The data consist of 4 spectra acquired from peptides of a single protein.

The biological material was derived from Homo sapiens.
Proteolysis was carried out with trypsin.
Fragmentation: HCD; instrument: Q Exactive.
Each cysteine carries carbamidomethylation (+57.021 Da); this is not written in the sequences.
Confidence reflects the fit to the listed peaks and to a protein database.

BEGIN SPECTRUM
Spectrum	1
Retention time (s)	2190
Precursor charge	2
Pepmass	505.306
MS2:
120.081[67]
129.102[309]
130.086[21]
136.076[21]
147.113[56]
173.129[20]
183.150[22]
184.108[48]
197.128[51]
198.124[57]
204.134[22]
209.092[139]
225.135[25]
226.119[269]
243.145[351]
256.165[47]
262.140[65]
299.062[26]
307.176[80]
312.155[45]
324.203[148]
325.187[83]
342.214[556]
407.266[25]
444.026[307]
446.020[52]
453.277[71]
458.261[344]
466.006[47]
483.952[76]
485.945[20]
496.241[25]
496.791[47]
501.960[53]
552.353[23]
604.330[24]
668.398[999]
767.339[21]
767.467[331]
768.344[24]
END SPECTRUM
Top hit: NKVPLPVDK (99%)
Interpreted peaks:
y1: 147.113
y2: 262.140
y4: 458.261
y6: 668.398
y7: 767.467
b2: 243.145
b3: 342.214
b5: 552.353
y1-18: 129.102
y1-17: 130.086
b2-18: 225.135
b2-17: 226.119
b3-18: 324.203
b3-17: 325.187
prec-17^2+: 496.791
int. VP: 197.128
int. PVD: 312.155
int. VPLP: 407.266

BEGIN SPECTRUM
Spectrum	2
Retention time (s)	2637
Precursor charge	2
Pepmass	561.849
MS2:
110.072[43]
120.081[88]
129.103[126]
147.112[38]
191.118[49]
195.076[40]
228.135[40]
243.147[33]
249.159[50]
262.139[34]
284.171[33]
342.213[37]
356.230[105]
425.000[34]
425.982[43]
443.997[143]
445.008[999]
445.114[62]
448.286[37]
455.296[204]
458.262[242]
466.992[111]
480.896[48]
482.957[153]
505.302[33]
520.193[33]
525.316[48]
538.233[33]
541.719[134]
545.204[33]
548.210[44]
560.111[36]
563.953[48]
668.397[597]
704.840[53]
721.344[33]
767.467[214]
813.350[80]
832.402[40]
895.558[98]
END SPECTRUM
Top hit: INKVPLPVDK (99%)
Interpreted peaks:
y1: 147.112
y2: 262.139
y4: 458.262
y6: 668.397
y7: 767.467
y8: 895.558
y8^2+: 448.286
y9^2+: 505.302
b2: 228.135
b3: 356.230
b4: 455.296
y1-18: 129.103
int. NKV: 342.213

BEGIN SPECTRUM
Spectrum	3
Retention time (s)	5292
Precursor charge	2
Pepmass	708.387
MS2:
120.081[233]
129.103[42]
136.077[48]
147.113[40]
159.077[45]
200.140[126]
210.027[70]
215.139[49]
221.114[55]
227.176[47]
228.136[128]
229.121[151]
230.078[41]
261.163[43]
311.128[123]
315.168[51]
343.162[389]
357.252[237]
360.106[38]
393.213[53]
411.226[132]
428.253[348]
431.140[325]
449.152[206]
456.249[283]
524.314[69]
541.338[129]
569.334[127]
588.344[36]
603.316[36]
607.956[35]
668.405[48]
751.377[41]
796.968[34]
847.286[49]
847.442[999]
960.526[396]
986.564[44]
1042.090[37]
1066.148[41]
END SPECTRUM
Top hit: LDNILPFMDPLK (99%)
Interpreted peaks:
y1: 147.113
y3: 357.252
y5: 603.316
y7: 847.442
y8: 960.526
b2: 229.121
b3: 343.162
b4: 456.249
b5: 569.334
y1-18: 129.103
a3: 315.168
a4: 428.253
a5: 541.338
int. NI-28: 200.140
int. IL: 227.176
int. NI: 228.136
int. DN: 230.078
immonium F: 120.081

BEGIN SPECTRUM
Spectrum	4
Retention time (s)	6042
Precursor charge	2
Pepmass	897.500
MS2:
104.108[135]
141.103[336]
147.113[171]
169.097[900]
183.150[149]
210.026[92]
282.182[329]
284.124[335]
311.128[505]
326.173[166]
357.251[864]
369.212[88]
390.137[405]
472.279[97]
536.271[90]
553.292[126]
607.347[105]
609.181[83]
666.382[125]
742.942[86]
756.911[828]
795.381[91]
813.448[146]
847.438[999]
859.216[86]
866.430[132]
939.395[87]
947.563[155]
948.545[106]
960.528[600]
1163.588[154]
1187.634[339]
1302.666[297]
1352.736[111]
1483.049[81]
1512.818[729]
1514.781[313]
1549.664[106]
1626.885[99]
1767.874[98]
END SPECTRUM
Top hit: APLPLDNILPFMDPLK (99%)
Interpreted peaks:
y1: 147.113
y3: 357.251
y4: 472.279
y7: 847.438
y8: 960.528
y11: 1302.666
y13: 1512.818
y13^2+: 756.911
y14^2+: 813.448
b2: 169.097
b3: 282.182
b6: 607.347
b9: 947.563
a2: 141.103
int. PLD: 326.173
int. PLDNIL: 666.382

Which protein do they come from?
Secretoglobin family 3A member 2 (SCGB3A2, Q96PL1).

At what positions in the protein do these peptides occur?
INKVPLPVDK (24-33), NKVPLPVDK (25-33), APLPLDNILPFMDPLK (35-50), LDNILPFMDPLK (39-50).

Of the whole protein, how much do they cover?
26 of 93 residues; coverage 28%.